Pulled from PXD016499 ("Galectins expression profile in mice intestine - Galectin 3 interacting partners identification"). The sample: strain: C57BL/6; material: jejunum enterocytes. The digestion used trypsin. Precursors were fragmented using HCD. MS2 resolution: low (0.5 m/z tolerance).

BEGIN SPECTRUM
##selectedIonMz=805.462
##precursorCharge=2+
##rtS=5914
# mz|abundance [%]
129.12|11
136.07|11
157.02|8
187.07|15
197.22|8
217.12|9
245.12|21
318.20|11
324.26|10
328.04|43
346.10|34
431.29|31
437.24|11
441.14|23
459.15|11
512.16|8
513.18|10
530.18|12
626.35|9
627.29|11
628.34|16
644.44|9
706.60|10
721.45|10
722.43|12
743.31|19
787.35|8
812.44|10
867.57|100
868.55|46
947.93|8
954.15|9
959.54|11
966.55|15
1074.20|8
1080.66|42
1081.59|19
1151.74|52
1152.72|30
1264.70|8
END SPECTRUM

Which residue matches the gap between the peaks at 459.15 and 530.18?
The distance between the peaks is 71.03, which fits the residue mass of alanine (A), 71.04.

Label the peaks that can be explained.
  318.20 y3
  431.29 y4
  867.57 y8
  966.55 y9
  1080.66 y10
  1151.74 y11
  1264.70 y12
  245.12 b2
  346.10 b3
  459.15 b4
  530.18 b5
  644.44 b6
  743.31 b7
  129.12 y1-H2O
  328.04 b3-H2O
  441.14 b4-H2O
  512.16 b5-H2O
  513.18 b5-NH3
  626.35 b6-H2O
  627.29 b6-NH3
  217.12 a2
  812.44 a8
  868.55 y8 isotope
  1081.59 y10 isotope
  1152.72 y11 isotope

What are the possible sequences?
- DETIANVPILILGNK, near certain, 99%

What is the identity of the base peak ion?
Assignment for m/z 867.57: y8, i.e. the last 8 residues (PILILGNK), charge 1+.

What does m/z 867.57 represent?
You are looking at y8 at m/z 867.57, which corresponds to the last 8 residues (PILILGNK), charge 1+.